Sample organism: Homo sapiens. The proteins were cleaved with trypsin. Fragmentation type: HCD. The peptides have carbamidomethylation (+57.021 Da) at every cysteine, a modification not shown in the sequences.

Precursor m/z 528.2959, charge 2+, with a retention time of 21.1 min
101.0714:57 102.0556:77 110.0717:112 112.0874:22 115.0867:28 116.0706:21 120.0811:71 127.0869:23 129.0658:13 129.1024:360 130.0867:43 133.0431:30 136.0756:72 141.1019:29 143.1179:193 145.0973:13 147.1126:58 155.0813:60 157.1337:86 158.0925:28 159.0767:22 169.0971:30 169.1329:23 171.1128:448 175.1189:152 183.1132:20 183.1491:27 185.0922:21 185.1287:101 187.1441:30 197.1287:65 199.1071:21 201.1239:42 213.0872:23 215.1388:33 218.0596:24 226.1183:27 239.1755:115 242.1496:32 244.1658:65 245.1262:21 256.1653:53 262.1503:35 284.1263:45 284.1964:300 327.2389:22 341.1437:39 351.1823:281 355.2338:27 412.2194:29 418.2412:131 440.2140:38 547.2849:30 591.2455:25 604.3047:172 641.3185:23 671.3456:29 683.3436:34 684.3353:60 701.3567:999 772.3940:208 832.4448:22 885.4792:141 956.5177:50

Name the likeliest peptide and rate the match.
VALAPGEGVSR - 99%

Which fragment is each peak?
immonium E = 102.06 | immonium R-NH3 = 112.09 | int. PG-CO = 127.09 | int. AP-CO = 141.10 | a2 = 143.12 | int. PG = 155.08 | int. AL-CO = 157.13 | y1-NH3 = 158.09 | int. AP = 169.10 | b2 = 171.11 | y1 = 175.12 | int. AL = 185.13 | int. APG = 226.12 | y2-NH3 = 245.13 | int. ALA = 256.17 | y2 = 262.15 | int. PGE = 284.13 | b3 = 284.20 | a4 = 327.24 | int. PGEG = 341.14 | y7^2 = 351.18 | b4 = 355.23 | y4 = 418.24 | int. PGEGV = 440.21 | y5 = 547.28 | y6 = 604.30 | y7-H2O = 683.34 | y7-NH3 = 684.34 | y7 = 701.36 | y8 = 772.39 | y9 = 885.48 | y10 = 956.52

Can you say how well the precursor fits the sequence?
Calculated m/z 528.2958 implies an error of +0.1 ppm.

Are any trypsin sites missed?
Count: 0.

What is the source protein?
DENN domain-containing protein 1C (DENND1C, Q8IV53), residues 320 to 330.